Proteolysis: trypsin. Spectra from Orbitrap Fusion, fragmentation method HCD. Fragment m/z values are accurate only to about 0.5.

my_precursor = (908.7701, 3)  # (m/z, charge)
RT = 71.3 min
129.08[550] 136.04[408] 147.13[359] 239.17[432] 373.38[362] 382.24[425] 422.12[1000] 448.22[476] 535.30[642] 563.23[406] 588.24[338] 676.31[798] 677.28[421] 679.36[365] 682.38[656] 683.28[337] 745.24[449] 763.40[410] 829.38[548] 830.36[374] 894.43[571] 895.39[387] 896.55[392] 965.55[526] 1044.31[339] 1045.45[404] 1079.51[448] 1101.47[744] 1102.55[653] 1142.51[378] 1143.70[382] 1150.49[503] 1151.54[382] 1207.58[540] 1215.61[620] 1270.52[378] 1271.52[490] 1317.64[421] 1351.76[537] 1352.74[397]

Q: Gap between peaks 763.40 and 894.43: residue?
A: The interval measures 131.03 and matches methionine (M), residue mass 131.04.

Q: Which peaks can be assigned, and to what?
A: {"y1 +K": 147.13, "y4 +CTA": 422.12, "y5 +I": 535.30, "y6 +F": 682.38, "y7 +F": 829.38, "y10 +GSQ": 1101.47, "y11 +N": 1215.61, "b2 +HT": 239.17, "b6": 563.23, "b7 +L": 676.31, "b8 +S": 763.40, "b8^2": 382.24, "b9 +M": 894.43, "b10 +A": 965.55, "b11 +N": 1079.51, "b12 +A": 1150.49, "b13 +G": 1207.58, "y1-18": 129.08, "b7 13C": 677.28, "y6 13C": 683.28, "y7 13C": 830.36, "b9 13C": 895.39, "y10 13C": 1102.55, "b12 13C": 1151.54}

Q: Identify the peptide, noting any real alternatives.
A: HTGPGILSMANAGSNTNGSQFFICTAK
Reliability: 0.99

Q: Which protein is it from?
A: Peptidyl-prolyl cis-trans isomerase (ppia.S, Q8AVP8), residues 92 to 118; number of other genes with the same peptide: 1.